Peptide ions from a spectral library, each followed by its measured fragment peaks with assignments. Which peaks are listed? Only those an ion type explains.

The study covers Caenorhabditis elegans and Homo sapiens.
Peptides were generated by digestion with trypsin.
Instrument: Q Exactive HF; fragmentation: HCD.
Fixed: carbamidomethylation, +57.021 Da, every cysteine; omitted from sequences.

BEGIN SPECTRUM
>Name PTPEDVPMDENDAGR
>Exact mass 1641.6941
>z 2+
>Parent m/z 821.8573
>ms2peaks
171.1126 (18) = a2
175.1192 (10) = y1
181.0970 (9) = b2-H2O
199.1077 (19) = b2
303.1784 (11) = y3
342.1290 (57) = internal-PED
441.1994 (19) = internal-PEDV
443.1784 (3) = internal-TPED
502.7066 (6) = y9++
540.2289 (4) = b5
661.2877 (12) = y6
722.7998 (7) = y13++
776.3145 (4) = y7
907.3553 (5) = y8
1004.4104 (100) = y9
1103.4785 (11) = y10
1218.5049 (12) = y11
1347.5411 (4) = y12
1444.6018 (17) = y13
END SPECTRUM
ID confidence: 99%

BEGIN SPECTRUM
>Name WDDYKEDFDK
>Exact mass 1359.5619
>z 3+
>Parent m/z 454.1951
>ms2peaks
102.0554 (17) = E immonium
120.0811 (79) = F immonium
129.1024 (100) = y1-H2O
130.0865 (36) = y1-NH3
136.0759 (89) = Y immonium
147.1129 (51) = y1
159.0909 (51) = W immonium
262.1401 (20) = y2
391.1909 (6) = y6++
409.2078 (16) = y3
472.7223 (11) = y7++
524.2371 (8) = y4
635.2690 (8) = y5-H2O
653.2787 (18) = y5
781.3802 (8) = y6
END SPECTRUM
ID confidence: 99%

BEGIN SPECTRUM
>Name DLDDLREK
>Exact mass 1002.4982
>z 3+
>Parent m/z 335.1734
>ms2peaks
84.0815 (34) = K-NH3 immonium
86.0971 (100) = L/I immonium
88.0400 (23) = a1
112.0874 (8) = R-NH3 immonium
129.1025 (24) = y1-H2O
130.0865 (23) = y1-NH3
147.1131 (24) = y1
201.1234 (71) = a2
273.1743 (29) = y4++
330.6874 (14) = y5++
388.2012 (19) = y6++
432.2573 (6) = y3
545.3404 (12) = y4
END SPECTRUM
ID confidence: 99%

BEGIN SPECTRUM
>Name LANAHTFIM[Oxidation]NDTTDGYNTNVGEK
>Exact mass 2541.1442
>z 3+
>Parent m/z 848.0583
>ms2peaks
185.1277 (33) = b2
186.1240 (14) = internal-NV-CO
199.0715 (11) = internal-DT-H2O
214.1181 (11) = internal-NV
216.0976 (36) = internal-NT
217.0824 (20) = internal-DT
230.0775 (21) = internal-ND
258.1442 (16) = y2-H2O
262.0845 (19) = internal-M[Oxidation]N
286.1401 (12) = internal-VGE
299.1698 (20) = b3
313.1145 (25) = internal-NDT-H2O
331.1235 (11) = internal-NDT
333.1757 (100) = y3
377.1117 (21) = internal-M[Oxidation]ND
432.2457 (46) = y4
479.2731 (25) = a5
507.2696 (31) = b5
508.2595 (12) = b9++
546.2892 (38) = y5
590.3008 (14) = b6-H2O
608.3190 (37) = b6
622.7853 (12) = b11++
623.2885 (13) = b11++ M+1
647.3454 (47) = y6
673.3079 (14) = b12++
727.3844 (12) = a7
737.3781 (35) = b7-H2O
738.3708 (15) = b7-NH3
744.3495 (20) = y7-NH3
755.3839 (63) = b7
761.3779 (94) = y7
764.3193 (12) = y14++
868.4717 (73) = b8
924.4429 (24) = y8
964.4369 (15) = y9-NH3
981.4653 (82) = y9
1015.5043 (25) = b9
1078.4703 (11) = y10-H2O
1079.4592 (13) = y10-NH3
1096.4921 (80) = y10
1197.5330 (55) = y11
1244.5620 (19) = b11
1298.5820 (20) = y12
END SPECTRUM
ID confidence: 99%

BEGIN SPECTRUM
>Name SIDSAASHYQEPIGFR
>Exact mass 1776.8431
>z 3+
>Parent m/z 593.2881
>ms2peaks
136.0758 (31) = Y immonium
173.1286 (100) = a2
175.1191 (33) = y1
183.1130 (28) = b2-H2O
201.1235 (79) = b2
573.7905 (9) = y9++
589.3461 (24) = y5
718.3867 (8) = y6
731.8549 (7) = y13++
789.3745 (17) = y14++
846.4431 (13) = y7
1009.5157 (22) = y8
1233.5912 (8) = y10
END SPECTRUM
ID confidence: 99%